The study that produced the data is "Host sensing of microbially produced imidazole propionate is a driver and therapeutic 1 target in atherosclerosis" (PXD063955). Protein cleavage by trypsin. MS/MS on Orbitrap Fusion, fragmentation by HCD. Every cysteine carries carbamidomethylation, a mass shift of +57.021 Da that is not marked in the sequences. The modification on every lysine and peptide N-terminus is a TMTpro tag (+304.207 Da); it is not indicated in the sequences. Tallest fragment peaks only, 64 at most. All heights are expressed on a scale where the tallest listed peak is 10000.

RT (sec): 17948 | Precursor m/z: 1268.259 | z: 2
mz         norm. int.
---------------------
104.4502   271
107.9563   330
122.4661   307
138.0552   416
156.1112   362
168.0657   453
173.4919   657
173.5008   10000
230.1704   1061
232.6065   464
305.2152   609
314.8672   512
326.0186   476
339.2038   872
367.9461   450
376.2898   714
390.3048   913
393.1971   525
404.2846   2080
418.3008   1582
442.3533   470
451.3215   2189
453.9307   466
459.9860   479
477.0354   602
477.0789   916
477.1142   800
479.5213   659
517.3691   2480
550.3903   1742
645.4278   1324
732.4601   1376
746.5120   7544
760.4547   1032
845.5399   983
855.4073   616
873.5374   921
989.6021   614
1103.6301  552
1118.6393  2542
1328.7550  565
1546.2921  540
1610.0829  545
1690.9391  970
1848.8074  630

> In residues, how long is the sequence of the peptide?
Residues: 18.

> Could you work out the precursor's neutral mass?
2534.503 Da, i.e. (m/z − 1.00728) × 2.

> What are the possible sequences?
VLQSLGSEPIQYAVPVVK
Confidence: 0.99

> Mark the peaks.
{"y4": 746.5120, "b8": 1118.6393, "b2": 517.3691, "y1": 451.3215, "b1": 404.2846, "y2": 550.3903, "b4": 732.4601, "b3": 645.4278, "b5": 845.5399, "b13": 1690.9391, "internal-PIQ": 339.2038, "a1": 376.2898, "b7": 989.6021, "whole tag": 305.2152}

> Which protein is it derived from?
Unconventional myosin-Ic (Myo1c, Q9WTI7), residues 910 to 927.

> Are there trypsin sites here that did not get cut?
No.

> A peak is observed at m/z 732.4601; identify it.
m/z 732.4601 is labelled b4, which refers to the first 4 residues (VLQS), charge 1+.